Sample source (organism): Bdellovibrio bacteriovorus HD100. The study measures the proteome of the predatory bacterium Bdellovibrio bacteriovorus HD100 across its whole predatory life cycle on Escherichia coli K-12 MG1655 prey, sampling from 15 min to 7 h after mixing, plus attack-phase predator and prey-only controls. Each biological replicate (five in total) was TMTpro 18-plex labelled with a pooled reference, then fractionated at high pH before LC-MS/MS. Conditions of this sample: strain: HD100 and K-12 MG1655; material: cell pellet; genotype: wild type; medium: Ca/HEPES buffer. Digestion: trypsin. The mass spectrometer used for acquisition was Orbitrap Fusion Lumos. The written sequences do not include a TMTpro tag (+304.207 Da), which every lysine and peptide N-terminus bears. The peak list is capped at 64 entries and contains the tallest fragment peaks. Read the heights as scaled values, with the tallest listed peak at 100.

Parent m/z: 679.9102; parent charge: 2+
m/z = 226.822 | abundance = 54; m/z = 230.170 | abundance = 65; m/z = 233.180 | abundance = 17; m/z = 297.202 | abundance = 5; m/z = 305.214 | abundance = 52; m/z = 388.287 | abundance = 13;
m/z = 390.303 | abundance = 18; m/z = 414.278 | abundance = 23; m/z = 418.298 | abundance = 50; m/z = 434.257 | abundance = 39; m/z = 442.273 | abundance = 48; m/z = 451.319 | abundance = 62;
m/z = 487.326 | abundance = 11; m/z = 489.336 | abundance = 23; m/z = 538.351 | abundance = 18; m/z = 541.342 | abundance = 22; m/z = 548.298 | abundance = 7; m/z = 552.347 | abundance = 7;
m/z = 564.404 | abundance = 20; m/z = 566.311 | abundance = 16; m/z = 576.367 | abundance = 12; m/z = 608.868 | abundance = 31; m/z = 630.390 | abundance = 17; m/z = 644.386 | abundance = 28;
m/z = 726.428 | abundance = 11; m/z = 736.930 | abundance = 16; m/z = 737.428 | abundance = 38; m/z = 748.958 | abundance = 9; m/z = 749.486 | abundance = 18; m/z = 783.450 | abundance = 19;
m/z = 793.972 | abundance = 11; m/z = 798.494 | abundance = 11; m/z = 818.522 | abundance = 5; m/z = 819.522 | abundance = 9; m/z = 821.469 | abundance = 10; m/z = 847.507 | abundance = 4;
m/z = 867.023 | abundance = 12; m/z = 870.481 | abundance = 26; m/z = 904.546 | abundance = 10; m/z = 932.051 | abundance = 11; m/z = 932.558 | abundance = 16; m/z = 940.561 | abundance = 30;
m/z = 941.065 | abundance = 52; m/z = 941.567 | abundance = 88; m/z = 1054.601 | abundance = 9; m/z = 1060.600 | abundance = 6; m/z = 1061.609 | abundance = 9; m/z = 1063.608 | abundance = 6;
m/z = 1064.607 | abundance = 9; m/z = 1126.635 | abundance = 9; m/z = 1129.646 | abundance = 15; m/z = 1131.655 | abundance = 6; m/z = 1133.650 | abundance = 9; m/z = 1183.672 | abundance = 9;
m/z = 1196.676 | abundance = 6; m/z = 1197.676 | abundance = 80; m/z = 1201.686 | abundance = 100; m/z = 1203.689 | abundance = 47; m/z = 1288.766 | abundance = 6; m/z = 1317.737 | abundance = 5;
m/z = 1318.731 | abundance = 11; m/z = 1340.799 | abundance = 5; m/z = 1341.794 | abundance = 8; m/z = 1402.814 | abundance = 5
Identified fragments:
m/z 451.319: y1
m/z 538.351: y2
m/z 726.428: y4
m/z 783.450: y5
m/z 870.481: y6
m/z 418.298: b1
m/z 489.336: b2
m/z 576.367: b3
m/z 821.469: b6
m/z 390.303: a1
m/z 305.214: cleaved tag
ID: IASGSTSK - near certain, 99%
Mods: only the fixed ones; Chemical formula: C46[13C]14H105N11[15N]4O19; Monoisotopic mass: 1357.8062 Da; Mass error: -0.3 ppm; Explained intensity: 21%; Source protein: DNA polymerase III subunit gamma/tau (dnaX, Q6MH32); Species: Bdellovibrio bacteriovorus; Residues the ladder does not order: S5-T6